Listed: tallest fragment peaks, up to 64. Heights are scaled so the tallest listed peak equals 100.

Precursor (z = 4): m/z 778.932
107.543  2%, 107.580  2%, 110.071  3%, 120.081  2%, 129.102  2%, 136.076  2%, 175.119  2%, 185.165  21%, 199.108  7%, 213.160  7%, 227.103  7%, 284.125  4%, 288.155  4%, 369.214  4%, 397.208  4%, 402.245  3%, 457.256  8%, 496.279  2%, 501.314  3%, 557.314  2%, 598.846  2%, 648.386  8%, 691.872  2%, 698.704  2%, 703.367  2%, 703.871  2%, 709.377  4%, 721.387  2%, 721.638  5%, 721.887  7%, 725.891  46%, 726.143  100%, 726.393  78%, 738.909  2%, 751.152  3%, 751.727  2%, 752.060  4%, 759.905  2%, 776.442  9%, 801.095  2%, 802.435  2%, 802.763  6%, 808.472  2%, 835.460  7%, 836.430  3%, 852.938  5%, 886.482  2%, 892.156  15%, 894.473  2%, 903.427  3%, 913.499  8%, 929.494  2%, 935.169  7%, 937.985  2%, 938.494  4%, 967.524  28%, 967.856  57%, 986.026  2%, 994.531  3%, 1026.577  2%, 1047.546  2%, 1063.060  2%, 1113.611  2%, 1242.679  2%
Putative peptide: LVPEGIVGRVPYKGELYESIHQFVGGLR (confident, 99%)
Elemental formula: C144H226N38O39; Theoretical neutral mass: 3111.6869 Da; Bonds covered: 18 of 27; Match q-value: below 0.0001; Order taken from the database: L1-V2, G8-K13, G14-E15, G25-L27
Annotated peaks:
y1	175.12
y4	402.25
y5	501.31
y6	648.39
y7	776.44
y8	913.50
y8 2+	457.26
y9	1026.58
y10	1113.61
y10 2+	557.31
y11	1242.68
y12 2+	703.37
y13 2+	759.91
y15 2+	852.94
y21 3+	802.44
y22 3+	835.46
y24 3+	892.16
y25 3+	935.17
y26 3+	967.52
y26 4+	725.89
b2	213.16
b5	496.28
a2	185.17
internal-PEG	284.13
internal-PEGI	397.21
imm H	110.07
imm F	120.08
imm Y	136.08
y12 2+ isotope	703.87
y26 4+ isotope	726.14
y26 4+ 2nd isotope	726.39
y21 3+ isotope	802.76
y26 3+ isotope	967.86

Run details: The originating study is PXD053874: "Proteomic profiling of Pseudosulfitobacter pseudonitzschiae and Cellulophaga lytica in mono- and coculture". Species listed for the study: Cellulophaga lytica and Pseudosulfitobacter pseudonitzschiae. Sample details: material: cells from agar colonies; medium: RMAR agar (1.2% agar). The peptides come from proteins digested with trypsin. Instrument used: Orbitrap Exploris 480. Fragmentation used: HCD.